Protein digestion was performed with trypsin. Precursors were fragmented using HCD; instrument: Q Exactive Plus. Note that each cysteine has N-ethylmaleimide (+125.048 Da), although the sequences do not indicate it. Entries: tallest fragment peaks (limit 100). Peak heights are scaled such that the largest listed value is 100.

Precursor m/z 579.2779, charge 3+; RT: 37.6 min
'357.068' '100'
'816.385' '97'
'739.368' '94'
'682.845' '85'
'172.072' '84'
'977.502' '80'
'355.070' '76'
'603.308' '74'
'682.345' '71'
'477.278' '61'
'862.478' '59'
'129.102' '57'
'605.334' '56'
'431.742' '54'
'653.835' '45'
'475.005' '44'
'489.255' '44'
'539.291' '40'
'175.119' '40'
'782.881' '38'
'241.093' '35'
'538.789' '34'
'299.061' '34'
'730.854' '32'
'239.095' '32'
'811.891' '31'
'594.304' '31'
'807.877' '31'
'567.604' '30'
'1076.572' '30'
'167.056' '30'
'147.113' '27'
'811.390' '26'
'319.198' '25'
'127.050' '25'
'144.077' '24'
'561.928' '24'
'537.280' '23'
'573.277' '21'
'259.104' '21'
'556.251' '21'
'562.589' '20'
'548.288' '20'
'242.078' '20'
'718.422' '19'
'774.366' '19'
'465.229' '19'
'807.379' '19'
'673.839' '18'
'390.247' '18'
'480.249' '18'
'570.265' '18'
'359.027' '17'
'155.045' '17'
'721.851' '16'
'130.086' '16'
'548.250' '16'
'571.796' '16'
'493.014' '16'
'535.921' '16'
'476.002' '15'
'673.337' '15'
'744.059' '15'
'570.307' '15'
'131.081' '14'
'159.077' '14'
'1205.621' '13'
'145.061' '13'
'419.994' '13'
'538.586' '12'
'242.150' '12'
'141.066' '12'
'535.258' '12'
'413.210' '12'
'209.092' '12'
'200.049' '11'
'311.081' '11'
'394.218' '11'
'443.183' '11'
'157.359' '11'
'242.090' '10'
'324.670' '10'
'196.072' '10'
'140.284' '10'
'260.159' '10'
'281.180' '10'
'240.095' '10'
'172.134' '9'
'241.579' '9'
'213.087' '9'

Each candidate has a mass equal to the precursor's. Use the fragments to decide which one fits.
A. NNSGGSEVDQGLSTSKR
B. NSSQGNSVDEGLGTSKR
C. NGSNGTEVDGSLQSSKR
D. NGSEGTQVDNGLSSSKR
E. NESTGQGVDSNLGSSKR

C, namely NGSNGTEVDGSLQSSKR. The number of matched b and y ions is 5 for A, 4 for B, 20 for C, 8 for D and 4 for E.

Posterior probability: 99%
Fragment ions: [(127.050, "int(GS-H2O)"), (131.081, "int(GT-CO)"), (141.066, "int(GT-H2O)"), (144.077, "a2"), (145.061, "int(GS)"), (155.045, "b2-NH3"), (159.077, "int(GT)"), (172.072, "b2"), (175.119, "y1"), (241.093, "b3-H2O"), (242.078, "b3-NH3"), (242.150, "int(LQ)"), (259.104, "b3"), (390.247, "y3"), (431.742, "y8 2+"), (477.278, "y4"), (480.249, "y9-H2O 2+"), (489.255, "y9 2+"), (538.789, "y10 2+"), (539.291, "y10 2+ M+1"), (573.277, "prec-H2O 3+"), (594.304, "y11-H2O 2+"), (603.308, "y11 2+"), (605.334, "y5"), (653.835, "y12 2+"), (673.337, "y13-H2O 2+"), (673.839, "y13-H2O 2+ M+1"), (682.345, "y13 2+"), (682.845, "y13 2+ M+1"), (718.422, "y6"), (730.854, "y14-NH3 2+"), (739.368, "y14 2+"), (774.366, "y15-NH3 2+"), (782.881, "y15 2+"), (811.390, "y16 2+"), (811.891, "y16 2+ M+1"), (862.478, "y8"), (977.502, "y9"), (1076.572, "y10"), (1205.621, "y11")]